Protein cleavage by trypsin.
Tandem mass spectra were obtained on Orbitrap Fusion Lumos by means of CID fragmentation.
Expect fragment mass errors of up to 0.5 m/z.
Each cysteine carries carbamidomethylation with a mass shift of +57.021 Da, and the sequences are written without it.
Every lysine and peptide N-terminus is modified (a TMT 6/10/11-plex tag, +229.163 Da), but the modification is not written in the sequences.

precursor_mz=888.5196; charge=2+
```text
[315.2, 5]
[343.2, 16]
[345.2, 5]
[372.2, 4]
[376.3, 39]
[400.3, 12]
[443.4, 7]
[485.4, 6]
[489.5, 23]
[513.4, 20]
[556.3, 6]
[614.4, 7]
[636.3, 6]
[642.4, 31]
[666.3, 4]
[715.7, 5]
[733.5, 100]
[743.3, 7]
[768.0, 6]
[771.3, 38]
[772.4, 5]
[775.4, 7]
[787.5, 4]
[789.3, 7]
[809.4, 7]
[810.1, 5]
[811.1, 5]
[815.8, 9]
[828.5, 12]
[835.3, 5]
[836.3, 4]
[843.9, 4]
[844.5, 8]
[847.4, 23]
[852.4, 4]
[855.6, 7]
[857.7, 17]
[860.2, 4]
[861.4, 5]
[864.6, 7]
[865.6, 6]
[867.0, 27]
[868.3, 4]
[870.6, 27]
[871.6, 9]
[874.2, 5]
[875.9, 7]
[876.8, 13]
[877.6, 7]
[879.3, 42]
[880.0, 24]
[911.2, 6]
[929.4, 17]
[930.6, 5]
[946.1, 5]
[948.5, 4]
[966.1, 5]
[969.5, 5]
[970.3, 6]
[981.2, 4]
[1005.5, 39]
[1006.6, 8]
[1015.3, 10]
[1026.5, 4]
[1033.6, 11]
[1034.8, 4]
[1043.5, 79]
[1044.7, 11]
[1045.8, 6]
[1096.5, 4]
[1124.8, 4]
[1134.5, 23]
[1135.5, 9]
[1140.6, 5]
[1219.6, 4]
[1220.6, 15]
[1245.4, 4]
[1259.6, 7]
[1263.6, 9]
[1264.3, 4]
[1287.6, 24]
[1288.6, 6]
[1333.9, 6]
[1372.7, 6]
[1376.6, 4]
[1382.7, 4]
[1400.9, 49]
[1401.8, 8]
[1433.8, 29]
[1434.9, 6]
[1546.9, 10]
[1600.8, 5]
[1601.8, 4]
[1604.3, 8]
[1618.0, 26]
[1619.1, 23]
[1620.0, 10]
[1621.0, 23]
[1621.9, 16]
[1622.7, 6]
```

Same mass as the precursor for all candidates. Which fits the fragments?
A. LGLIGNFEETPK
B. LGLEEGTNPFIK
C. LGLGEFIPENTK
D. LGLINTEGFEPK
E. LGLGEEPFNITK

LGLEEGTNPFIK, choice B. b and y ions with a match: 8 for A, 22 for B, 9 for C, 9 for D and 10 for E.

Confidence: very high, 99%
Fragment matches: y1+ (376.3); y2+ (489.5); y3+ (636.3); y4+ (733.5); y5+ (847.4); y6+ (948.5); y7+ (1005.5); y8+ (1134.5); y9+ (1263.6); y10+ (1376.6); y11+ (1433.8); b1+ (343.2); b2+ (400.3); b3+ (513.4); b4+ (642.4); b5+ (771.3); b6+ (828.5); b7+ (929.4); b8+ (1043.5); b9+ (1140.6); b10+ (1287.6); b11+ (1400.9); b8-NH3+ (1026.5); b11-H2O+ (1382.7); a1+ (315.2); a2+ (372.2); a3+ (485.4); a4+ (614.4); a5+ (743.3); a10+ (1259.6); a11+ (1372.7); prec-H2O++ (879.3); b5+ M+1 (772.4); y7+ M+1 (1006.6); b8+ M+1 (1044.7); y8+ M+1 (1135.5); b10+ M+1 (1288.6); b11+ M+1 (1401.8); y11+ M+1 (1434.9)